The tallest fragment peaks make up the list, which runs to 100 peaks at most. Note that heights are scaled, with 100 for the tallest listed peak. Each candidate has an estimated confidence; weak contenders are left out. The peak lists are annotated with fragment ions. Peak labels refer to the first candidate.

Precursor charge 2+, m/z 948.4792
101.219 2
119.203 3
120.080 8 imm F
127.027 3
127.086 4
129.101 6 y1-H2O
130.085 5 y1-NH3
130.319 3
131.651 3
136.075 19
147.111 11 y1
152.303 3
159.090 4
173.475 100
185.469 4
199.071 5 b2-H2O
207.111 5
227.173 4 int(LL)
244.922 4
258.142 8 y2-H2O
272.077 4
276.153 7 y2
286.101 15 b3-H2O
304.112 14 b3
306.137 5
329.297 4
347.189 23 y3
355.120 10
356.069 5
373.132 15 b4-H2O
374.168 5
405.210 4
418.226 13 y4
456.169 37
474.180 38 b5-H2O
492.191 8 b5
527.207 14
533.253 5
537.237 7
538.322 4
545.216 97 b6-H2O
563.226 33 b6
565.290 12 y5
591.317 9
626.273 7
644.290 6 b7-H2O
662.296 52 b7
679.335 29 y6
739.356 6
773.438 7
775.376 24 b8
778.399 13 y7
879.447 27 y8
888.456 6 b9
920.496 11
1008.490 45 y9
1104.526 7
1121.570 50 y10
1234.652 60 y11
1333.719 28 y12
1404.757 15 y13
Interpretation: (+42.01)-SSSSTAVLLETVNFAAEK
P(correct): 90%
Mods: acetylation on the N-terminus
Calculated mass: 1894.9524 Da
Error: -4.5 ppm
Bond coverage: 14 of 17
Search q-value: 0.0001
Protein match: Guanosine-3',5'-bis(diphosphate) 3'-pyrophosphohydrolase MESH1 (ROHU_001476, A0A498MHR4)
Residues: 2-19
Species: Labeo rohita
Neutral mass: 1894.944 Da
Order not shown by the fragments: S1-S3, S4-T5

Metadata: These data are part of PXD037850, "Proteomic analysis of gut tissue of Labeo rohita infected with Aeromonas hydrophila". Source organism: Labeo rohita. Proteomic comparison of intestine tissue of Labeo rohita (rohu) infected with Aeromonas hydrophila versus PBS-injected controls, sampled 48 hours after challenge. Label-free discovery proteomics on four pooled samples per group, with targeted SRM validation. Sample conditions: material: intestine tissue; treatment: vehicle (PBS injection); time: 48 hours post infection. Peptides were produced with trypsin as the protease. Spectra were recorded on Orbitrap Fusion using HCD fragmentation.